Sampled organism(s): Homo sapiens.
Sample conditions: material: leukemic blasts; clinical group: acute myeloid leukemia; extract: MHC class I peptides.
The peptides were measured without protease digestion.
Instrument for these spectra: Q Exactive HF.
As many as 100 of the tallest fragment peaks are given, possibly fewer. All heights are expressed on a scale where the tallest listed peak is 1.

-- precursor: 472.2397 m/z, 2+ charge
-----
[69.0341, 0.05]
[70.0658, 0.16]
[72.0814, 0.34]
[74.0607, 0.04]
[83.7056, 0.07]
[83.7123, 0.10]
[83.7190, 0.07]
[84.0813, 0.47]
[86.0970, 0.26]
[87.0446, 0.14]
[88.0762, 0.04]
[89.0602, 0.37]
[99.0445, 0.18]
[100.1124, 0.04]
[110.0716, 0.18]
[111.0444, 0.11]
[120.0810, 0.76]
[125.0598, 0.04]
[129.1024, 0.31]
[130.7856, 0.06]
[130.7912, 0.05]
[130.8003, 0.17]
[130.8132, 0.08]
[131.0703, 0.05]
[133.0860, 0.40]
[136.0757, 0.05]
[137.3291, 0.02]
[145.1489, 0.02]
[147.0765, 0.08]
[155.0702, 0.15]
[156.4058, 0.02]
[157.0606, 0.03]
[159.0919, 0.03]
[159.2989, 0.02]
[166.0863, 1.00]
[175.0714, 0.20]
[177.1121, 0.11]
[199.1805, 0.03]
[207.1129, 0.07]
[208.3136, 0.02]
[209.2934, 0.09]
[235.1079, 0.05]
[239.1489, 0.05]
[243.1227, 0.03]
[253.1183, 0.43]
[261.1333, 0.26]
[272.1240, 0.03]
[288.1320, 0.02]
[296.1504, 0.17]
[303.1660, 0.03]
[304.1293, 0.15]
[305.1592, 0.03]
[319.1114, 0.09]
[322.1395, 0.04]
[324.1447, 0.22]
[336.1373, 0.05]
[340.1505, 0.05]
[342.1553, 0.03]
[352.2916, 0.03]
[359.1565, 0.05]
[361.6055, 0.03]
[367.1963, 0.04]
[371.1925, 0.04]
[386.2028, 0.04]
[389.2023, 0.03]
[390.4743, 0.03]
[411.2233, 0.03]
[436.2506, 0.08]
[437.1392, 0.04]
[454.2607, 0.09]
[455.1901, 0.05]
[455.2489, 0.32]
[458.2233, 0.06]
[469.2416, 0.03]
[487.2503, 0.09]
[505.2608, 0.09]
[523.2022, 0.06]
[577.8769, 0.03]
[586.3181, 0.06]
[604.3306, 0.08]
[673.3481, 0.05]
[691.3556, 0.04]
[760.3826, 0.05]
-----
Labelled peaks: y1 166.0863; y2 253.1183; y3 340.1505; b3 303.1660; b5 505.2608; b6 604.3306; b7 691.3556; y2-H2O 235.1079; y3-H2O 322.1395; b4-H2O 386.2028; b5-H2O 487.2503; b6-H2O 586.3181; b7-H2O 673.3481; b8-H2O 760.3826; int(STTV) 389.2023; imm(V) 72.0814; imm(T) 74.0607; imm(K-NH3) 84.0813; imm(F) 120.0810
Peptide: KSSTTVSSF
Certainty: very high, 99%
Formula: C40H66N10O16
Error: -1.0 ppm
Protein: Cullin-4B (CUL4B, Q13620)
Residues: 178-186
Organism: Homo sapiens
Neutral mass: 942.465 Da